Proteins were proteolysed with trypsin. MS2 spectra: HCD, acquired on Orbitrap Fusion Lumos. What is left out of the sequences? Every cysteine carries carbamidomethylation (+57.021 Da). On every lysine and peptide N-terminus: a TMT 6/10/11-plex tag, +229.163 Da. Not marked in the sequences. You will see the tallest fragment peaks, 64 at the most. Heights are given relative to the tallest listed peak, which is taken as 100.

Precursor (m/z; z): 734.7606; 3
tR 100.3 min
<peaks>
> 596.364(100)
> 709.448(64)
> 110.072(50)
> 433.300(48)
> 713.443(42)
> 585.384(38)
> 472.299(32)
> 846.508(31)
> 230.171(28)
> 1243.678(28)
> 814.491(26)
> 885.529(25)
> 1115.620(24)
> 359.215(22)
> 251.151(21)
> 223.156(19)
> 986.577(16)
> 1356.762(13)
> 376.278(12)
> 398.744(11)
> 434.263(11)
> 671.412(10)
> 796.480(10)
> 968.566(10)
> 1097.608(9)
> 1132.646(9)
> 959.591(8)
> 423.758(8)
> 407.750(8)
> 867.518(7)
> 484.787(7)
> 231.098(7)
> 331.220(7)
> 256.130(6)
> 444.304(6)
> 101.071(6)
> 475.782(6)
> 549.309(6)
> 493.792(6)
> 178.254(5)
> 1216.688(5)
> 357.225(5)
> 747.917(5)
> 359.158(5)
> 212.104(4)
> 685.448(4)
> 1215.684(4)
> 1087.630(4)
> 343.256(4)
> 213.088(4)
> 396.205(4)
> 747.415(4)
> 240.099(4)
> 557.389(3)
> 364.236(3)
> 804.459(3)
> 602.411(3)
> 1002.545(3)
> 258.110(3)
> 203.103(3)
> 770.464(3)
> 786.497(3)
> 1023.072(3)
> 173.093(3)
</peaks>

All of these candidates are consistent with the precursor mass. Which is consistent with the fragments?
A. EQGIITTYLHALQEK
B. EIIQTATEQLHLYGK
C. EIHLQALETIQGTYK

B fits best.

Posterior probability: 99%
Peak assignments: 101.071 imm(Q) | 110.072 imm(H) | 173.093 internal-TA | 203.103 internal-TE-CO | 213.088 internal-TE-H2O | 223.156 internal-LH-CO | 230.171 tag ion | 231.098 internal-TE | 240.099 internal-EQ-H2O | 251.151 internal-LH | 258.110 internal-EQ | 331.220 a1 | 359.158 internal-TEQ | 359.215 b1 | 364.236 internal-LHL | 376.278 y1 | 423.758 y5++ | 433.300 y2 | 444.304 a2 | 472.299 b2 | 557.389 a3 | 585.384 b3 | 596.364 y3 | 685.448 a4 | 709.448 y4 | 713.443 b4 | 747.415 b11++ | 747.917 b11++ iso1 | 786.497 a5 | 796.480 b5-H2O | 814.491 b5 | 846.508 y5 | 867.518 b6-H2O | 885.529 b6 | 959.591 y6 | 968.566 b7-H2O | 986.577 b7 | 1087.630 a8 | 1097.608 b8-H2O | 1115.620 b8 | 1215.684 a9 | 1216.688 y8 | 1243.678 b9 | 1356.762 b10